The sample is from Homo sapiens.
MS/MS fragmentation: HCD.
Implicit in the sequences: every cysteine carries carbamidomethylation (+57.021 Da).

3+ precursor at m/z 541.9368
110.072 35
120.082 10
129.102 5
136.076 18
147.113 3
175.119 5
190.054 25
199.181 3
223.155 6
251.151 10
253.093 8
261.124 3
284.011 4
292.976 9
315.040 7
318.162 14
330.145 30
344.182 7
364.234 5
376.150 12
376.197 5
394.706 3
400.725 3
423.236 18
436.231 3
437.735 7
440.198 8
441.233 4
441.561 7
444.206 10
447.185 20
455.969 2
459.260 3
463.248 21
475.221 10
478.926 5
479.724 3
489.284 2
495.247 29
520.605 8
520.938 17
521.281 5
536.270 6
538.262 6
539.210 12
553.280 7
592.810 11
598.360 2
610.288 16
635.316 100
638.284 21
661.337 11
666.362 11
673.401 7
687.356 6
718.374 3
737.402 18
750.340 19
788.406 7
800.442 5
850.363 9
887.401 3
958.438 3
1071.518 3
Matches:
#1 [Acetyl]-M[Oxidation]IHLLAHDPDFTR [99%]
Modified residues: acetylation on the N-terminus and oxidation on M1 | Chemical formula: C72H110N20O21S | Explained intensity: 60% | Cleavages seen: 11 of 12 | Source protein: Sister chromatid cohesion protein PDS5 homolog A (PDS5A, Q29RF7) | Protein positions: 1005-1017 | Precursor neutral mass: 1622.789 Da
Peak identities:
110.072 35 imm H
120.082 10 imm F
129.102 5 ?
136.076 18 ?
147.113 3 ?
175.119 5 y1
190.054 25 b1
199.181 3 ?
223.155 6 int. IH-CO
251.151 10 int. IH
253.093 8 int. HD
261.124 3 y4-NH3++
284.011 4 ?
292.976 9 ?
315.040 7 ?
318.162 14 y5++
330.145 30 ?
344.182 7 ?
364.234 5 int. IHL
376.150 12 ?
376.197 5 b3-CH4SO
394.706 3 ?
400.725 3 ?
423.236 18 y3
436.231 3 ?
437.735 7 b7++
440.198 8 b3
441.233 4 ?
441.561 7 ?
444.206 10 y7++
447.185 20 ?
455.969 2 ?
459.260 3 ?
463.248 21 ?
475.221 10 ?
478.926 5 y12+++
479.724 3 y8++
489.284 2 b4-CH4SO
495.247 29 b8++
520.605 8 p-CH4SO+++
520.938 17 ?
521.281 5 ?
536.270 6 y9++
538.262 6 y4
539.210 12 ?
553.280 7 b4
592.810 11 y10++
598.360 2 ?
610.288 16 ?
635.316 100 y5
638.284 21 ?
661.337 11 y11++
666.362 11 b5
673.401 7 b6-CH4SO
687.356 6 ?
718.374 3 ?
737.402 18 b6
750.340 19 y6
788.406 7 ?
800.442 5 ?
850.363 9 ?
887.401 3 y7
958.438 3 y8
1071.518 3 y9